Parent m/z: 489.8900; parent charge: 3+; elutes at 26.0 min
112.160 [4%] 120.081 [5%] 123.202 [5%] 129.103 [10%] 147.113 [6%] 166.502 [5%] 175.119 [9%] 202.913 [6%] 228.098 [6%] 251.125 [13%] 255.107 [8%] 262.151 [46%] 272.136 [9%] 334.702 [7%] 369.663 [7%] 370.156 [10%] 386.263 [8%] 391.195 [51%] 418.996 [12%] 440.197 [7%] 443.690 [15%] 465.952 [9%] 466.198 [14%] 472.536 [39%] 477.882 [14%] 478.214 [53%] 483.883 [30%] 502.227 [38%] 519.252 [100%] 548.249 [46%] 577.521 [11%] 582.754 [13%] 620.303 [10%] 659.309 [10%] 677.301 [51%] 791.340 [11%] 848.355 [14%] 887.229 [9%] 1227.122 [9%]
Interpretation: DRFEENGTQESR, 0.90
Modified residues: none; Share of listed intensity explained: 57%; Taxon: Homo sapiens; Measured neutral mass: 1466.648 Da
Marked peaks: imm F 120.08, y1 175.12, y4-H2O(2+) 251.13, b2-NH3 255.11, y2 262.15, b2 272.14, y3 391.20, b8-H2O(2+) 466.20, precursor-H2O(3+) 483.88, y4-NH3 502.23, y4 519.25, b4 548.25, y5 620.30, y6-H2O 659.31, b6 791.34, b7 848.36

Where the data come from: The sample was obtained from Homo sapiens. The spectra were recorded with HCD fragmentation.